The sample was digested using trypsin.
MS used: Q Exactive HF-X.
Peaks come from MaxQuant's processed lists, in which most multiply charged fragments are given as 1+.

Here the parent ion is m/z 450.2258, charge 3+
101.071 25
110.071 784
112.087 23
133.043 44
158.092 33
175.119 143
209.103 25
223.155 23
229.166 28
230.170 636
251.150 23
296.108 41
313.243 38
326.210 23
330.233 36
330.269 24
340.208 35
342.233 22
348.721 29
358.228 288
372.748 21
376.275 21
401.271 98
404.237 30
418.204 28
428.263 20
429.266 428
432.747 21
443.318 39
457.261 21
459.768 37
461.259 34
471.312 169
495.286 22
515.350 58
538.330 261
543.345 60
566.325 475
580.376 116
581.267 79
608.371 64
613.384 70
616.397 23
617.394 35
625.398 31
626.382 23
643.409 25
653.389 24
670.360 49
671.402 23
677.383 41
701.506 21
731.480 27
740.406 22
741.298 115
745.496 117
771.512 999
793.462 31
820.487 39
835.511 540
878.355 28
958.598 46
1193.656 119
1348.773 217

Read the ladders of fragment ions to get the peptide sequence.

Neutral mass 1347.656 Da (precursor m/z 450.2258, 3+).

y ions, from the C-terminus, starting at water plus a proton (19.018):
y1 175.119: +156.101 = R
y3 418.204: +243.085 = a gap that may be D + Q, or E + N, or G + W (this step gives no order)
y4 581.267: +163.063 = Y
y5 741.298: +160.031 = C(+57.02)
y6 878.355: +137.057 = H
From the final y ion to the whole peptide (MH+): 470.31 = a gap that may be L/I + Q, after taking off the terminal +229.16 (this step gives no order)

b ladder, starting at 1.007 for a proton, read from the N-terminus:
b1 358.228: +357.221 = Q with the terminal +229.16
b2 471.312: +113.084 = L/I
b3 608.371: +137.059 = H

Together the steps give [TMT6plex]-QLHC[Carbamidomethyl]Y[243.085 Da]R, with each open stretch written as its mass. L stands for leucine or isoleucine, which have the same mass.

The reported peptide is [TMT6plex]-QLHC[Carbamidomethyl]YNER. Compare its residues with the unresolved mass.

243.085 = NE (calculated 243.086)
The peptide's calculated mass is 1347.656 Da.

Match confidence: 99%
Peak identities: {"101.071": "Q immonium", "110.071": "H immonium", "112.087": "R-NH3 immonium", "133.043": "C(cam) immonium", "158.092": "y1-NH3", "175.119": "y1", "230.170": "cleaved tag", "330.233": "a1", "358.228": "b1", "418.204": "y3", "443.318": "a2", "471.312": "b2", "580.376": "a3", "581.267": "y4", "608.371": "b3", "741.298": "y5", "878.355": "y6"}